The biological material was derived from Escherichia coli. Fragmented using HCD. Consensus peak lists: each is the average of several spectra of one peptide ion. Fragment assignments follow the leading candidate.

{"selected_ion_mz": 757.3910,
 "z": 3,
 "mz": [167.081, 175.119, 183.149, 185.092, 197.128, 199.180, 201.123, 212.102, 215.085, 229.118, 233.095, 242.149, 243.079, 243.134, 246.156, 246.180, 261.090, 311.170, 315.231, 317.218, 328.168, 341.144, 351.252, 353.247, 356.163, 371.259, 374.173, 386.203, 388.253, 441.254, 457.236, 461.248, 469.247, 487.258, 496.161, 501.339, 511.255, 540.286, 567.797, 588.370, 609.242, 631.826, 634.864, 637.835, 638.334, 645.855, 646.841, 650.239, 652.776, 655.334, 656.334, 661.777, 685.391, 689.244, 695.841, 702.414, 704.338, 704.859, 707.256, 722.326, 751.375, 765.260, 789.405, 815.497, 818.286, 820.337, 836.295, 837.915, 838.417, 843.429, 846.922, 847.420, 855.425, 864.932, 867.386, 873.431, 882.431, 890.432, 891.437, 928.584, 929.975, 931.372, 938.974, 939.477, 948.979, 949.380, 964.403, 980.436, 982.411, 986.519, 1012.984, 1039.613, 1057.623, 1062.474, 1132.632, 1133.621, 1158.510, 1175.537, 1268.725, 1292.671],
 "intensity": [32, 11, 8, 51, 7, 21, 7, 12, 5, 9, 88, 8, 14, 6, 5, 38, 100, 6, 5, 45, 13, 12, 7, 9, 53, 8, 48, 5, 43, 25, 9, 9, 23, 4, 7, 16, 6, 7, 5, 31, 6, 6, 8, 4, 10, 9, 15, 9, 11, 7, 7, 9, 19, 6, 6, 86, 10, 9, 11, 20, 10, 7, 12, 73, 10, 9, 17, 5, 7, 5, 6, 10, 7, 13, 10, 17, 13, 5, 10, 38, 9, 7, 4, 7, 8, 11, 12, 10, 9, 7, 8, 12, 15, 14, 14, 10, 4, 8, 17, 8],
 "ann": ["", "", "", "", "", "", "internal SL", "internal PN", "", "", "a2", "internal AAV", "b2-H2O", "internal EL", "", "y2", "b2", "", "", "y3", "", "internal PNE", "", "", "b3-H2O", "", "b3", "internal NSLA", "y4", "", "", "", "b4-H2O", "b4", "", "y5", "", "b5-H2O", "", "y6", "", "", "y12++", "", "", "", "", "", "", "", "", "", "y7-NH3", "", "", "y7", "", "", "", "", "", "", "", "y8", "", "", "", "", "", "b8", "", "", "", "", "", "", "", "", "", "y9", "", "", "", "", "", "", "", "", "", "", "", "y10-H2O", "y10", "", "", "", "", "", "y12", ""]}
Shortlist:
1. EMLIADGID[Carboxy]PNELLNSLAAVK (confident, 99%)
PTMs: carboxylation on D9; Molecular formula: C98H164N24O35S; Monoisotopic mass: 2269.1512 Da; Share of listed intensity explained: 53%; Protein's organism: Escherichia coli